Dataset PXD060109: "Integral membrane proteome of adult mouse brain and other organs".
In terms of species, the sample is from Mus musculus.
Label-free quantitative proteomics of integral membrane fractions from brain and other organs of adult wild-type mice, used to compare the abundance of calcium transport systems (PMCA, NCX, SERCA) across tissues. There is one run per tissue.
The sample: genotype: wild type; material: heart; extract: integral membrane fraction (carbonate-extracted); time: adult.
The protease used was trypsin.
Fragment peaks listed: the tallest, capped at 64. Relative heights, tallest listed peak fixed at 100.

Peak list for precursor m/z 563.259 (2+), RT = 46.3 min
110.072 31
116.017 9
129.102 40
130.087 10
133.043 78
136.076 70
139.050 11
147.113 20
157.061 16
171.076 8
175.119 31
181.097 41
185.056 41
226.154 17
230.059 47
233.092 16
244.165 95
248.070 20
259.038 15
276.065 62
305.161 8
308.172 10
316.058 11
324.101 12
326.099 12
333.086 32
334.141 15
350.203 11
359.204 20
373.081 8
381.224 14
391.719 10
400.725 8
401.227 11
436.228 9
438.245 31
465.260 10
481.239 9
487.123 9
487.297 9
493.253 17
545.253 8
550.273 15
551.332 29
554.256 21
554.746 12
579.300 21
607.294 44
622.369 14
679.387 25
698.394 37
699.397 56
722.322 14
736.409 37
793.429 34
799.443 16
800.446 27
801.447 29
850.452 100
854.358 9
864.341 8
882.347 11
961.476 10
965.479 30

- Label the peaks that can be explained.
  {"Imm-H": 110.072, "y1-H2O": 129.102, "y1-NH3": 130.087, "a1": 133.043, "y1": 147.113, "y2-H2O": 226.154, "y2": 244.165, "a2": 248.070, "b2": 276.065, "internal LGH": 308.172, "b3": 333.086, "y3": 381.224, "y4": 438.245, "y5": 551.332, "precursor-H2O 2+": 554.256, "precursor-NH3 2+": 554.746, "y6": 622.369, "y7": 679.387, "y8": 736.409, "y9": 793.429, "y10": 850.452, "a10": 854.358, "b10-H2O": 864.341, "b10": 882.347, "y11": 965.479}

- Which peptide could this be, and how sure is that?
  C[+57.0215]DGGGGALGHPK
Probability: 99%